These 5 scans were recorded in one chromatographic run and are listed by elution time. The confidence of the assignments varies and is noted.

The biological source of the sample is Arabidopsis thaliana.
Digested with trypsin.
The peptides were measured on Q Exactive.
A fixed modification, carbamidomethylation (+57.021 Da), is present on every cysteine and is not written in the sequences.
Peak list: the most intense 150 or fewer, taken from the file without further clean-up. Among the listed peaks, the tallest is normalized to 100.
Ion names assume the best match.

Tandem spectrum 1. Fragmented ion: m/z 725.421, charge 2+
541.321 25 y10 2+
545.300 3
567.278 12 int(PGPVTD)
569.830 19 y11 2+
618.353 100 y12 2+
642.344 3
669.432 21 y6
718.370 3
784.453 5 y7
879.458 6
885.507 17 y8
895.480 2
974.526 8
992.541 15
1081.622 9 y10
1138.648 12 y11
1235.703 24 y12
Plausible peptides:
  TLPGPVTDPSKLPK - 90%
Measured neutral mass: 1448.827 Da

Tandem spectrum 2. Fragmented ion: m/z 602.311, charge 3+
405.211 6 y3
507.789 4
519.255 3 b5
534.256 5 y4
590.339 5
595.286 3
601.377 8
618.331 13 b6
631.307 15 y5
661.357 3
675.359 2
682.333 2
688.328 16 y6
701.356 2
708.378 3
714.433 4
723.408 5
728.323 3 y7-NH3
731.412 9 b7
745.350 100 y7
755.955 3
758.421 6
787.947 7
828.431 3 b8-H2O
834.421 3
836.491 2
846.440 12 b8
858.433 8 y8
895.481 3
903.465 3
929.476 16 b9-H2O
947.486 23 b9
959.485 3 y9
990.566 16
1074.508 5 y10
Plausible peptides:
  GKFDAVLDTIGGPETER - 99%
Measured neutral mass: 1803.911 Da

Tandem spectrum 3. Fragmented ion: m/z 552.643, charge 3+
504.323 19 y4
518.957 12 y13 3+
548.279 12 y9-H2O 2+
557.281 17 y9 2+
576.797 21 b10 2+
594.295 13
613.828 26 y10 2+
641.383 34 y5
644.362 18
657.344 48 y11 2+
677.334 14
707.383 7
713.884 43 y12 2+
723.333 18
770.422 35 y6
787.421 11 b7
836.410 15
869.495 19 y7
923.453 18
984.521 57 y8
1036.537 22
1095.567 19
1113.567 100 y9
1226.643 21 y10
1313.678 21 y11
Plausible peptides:
  TKLSIEDVEHLLMK - 99%
Measured neutral mass: 1654.907 Da

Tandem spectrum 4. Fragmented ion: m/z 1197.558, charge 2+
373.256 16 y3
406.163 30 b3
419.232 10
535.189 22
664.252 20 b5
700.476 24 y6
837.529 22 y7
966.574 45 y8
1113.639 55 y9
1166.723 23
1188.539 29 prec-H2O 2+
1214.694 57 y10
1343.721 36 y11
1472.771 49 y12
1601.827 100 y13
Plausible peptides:
  (+42.01)-SFEEEEEEETFEHTLLVVR - 99%
Protein's organism: Arabidopsis thaliana | Measured neutral mass: 2393.101 Da

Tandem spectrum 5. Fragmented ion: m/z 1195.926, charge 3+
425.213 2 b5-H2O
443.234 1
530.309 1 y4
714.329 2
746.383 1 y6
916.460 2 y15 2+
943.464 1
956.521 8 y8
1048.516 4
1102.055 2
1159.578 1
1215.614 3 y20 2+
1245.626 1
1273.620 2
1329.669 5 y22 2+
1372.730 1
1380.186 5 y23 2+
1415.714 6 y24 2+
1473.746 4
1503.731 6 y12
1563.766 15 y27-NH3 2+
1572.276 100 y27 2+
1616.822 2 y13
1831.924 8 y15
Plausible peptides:
  GANSIPTDATIDLDEQISQLMQCKPLSEQQVR - 45%
  GANSLPTDATLDLDEQISQLMQCKPLSEQQVR - 45%
Measured neutral mass: 3584.756 Da